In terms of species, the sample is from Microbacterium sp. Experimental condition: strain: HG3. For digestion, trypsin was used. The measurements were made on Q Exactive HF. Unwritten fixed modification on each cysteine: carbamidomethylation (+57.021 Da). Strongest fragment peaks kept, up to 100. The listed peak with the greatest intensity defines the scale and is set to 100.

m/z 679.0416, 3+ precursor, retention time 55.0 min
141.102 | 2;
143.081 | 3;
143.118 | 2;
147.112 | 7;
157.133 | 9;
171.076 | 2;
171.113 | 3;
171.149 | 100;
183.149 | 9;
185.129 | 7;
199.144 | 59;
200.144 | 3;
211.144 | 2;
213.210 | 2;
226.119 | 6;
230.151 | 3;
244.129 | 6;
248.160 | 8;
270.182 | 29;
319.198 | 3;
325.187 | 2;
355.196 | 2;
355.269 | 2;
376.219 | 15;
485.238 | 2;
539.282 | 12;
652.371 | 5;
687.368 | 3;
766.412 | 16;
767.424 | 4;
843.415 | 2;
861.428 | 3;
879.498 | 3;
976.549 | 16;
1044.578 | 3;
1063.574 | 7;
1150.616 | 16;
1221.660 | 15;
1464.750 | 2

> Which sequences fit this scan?
VVALSTDKASSPINLYGATK (0.99)

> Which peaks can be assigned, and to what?
- y1 +K, 147.112
- y2 +T, 248.160
- y3 +A, 319.198
- y4 +G, 376.219
- y5 +Y, 539.282
- y6 +L, 652.371
- y7 +N, 766.412
- y8 +I, 879.498
- y9 +P, 976.549
- y10 +S, 1063.574
- y11 +S, 1150.616
- y12 +A, 1221.660
- y14 +DK, 1464.750
- b2 +VV, 199.144
- b3 +A, 270.182
- y2-18, 230.151
- a2, 171.149
- internal VA-28, 143.118
- internal AL-28, 157.133
- internal VA, 171.113
- internal PI-28, 183.149
- internal AL, 185.129
- internal PI, 211.144
- internal DK, 244.129
- internal PIN, 325.187

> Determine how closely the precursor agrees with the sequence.
Calculated m/z 679.0405 implies an error of +1.6 ppm.

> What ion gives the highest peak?
The peak at m/z 171.149 comes from a2, that is, the first 2 residues (VV), charge 1+, minus CO.

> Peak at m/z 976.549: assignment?
The annotation at m/z 976.549 is y9, which stands for the last 9 residues (PINLYGATK), charge 1+.